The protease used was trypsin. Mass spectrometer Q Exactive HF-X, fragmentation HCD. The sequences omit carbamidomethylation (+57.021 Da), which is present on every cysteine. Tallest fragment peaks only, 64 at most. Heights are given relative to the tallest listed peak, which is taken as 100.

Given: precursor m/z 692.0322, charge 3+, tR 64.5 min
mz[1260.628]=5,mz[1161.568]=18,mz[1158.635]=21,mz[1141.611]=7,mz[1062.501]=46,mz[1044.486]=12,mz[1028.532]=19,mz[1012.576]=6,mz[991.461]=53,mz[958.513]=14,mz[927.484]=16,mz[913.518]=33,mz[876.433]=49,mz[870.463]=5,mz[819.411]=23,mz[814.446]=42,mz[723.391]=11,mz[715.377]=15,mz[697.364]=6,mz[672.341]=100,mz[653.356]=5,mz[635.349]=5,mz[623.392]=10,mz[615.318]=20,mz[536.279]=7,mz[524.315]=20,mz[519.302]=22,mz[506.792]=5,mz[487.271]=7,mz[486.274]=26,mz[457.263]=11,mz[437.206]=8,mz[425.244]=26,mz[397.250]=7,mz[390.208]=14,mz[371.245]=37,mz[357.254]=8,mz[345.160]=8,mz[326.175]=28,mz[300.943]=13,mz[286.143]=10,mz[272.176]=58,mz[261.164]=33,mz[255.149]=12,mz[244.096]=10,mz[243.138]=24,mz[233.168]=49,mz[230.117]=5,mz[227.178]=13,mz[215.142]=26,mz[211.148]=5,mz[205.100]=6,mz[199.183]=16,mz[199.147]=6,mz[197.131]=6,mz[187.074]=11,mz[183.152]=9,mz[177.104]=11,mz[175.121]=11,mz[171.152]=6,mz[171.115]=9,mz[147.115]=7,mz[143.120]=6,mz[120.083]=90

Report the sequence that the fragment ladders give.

Precursor m/z = 692.0322, charge = 3+, neutral mass = 2073.075 Da.

The y series is read from the C-terminus and starts from water plus a proton (19.018):
y1 175.121: +156.103 = R
y2 272.176: +97.055 = P
y3 371.245: +99.069 = V
y4 486.274: +115.029 = D
y5 615.318: +129.044 = E
y6 672.341: +57.023 = G
y7 819.411: +147.070 = F
y8 876.433: +57.022 = G
y9 991.461: +115.028 = D
y10 1062.501: +71.040 = A
y11 1161.568: +99.067 = V
From the last y ion up to MH+: 912.51 = a gap (residues unknown)

From the N-terminus, the b series, with one proton (1.007) as its origin:
b2 261.164: +260.157 = tentatively F + L/I, order unknown
b3 390.208: +129.044 = E
b? 715.377: +325.169 = a gap (residues unknown)
b? 814.446: +99.069 = V
b? 913.518: +99.072 = V
b? 1012.576: +99.058 = V

Sequence with mass gaps: (260.157 Da)E(325.169 Da)VVVADGFGEDVPR.

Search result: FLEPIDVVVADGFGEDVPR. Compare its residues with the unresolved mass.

The gap of 260.157 is FL, calculated 260.152.
The gap of 325.169 is PID, calculated 325.164.
The whole peptide comes to 2073.042 Da, against 2073.075 measured.

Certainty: confident, 99%
Peak identities: 672.341 = y6, 120.083 = immonium F, 272.176 = y2, 991.461 = y9, 876.433 = y8, 233.168 = a2, 1062.501 = y10, 814.446 = b7, 371.245 = y3, 913.518 = b8, 261.164 = b2, 326.175 = internal PID, 425.244 = internal PIDV, 486.274 = y4, 819.411 = y7, 524.315 = internal PIDVV, 615.318 = y5, 1161.568 = y11, 715.377 = b6, 390.208 = b3, 255.149 = y2-NH3, 1044.486 = y10-H2O, 177.104 = internal GF-CO, 175.121 = y1, 187.074 = internal AD, 244.096 = internal ADG, 286.143 = internal VAD, 171.115 = internal VA, 183.152 = internal PI-CO, 205.100 = internal GF, 1012.576 = b9, 143.120 = internal VA-CO, 171.152 = internal VV-CO, 697.364 = b6-H2O, 197.131 = internal VP, 199.147 = internal VV, 211.148 = internal PI
Probably co-isolated: ELLTGFGFPFQK (2+), giving 147.115 = y1, 243.138 = b2, 519.302 = y4, 723.391 = y6, 870.463 = y7, 927.484 = y8, 1028.532 = y9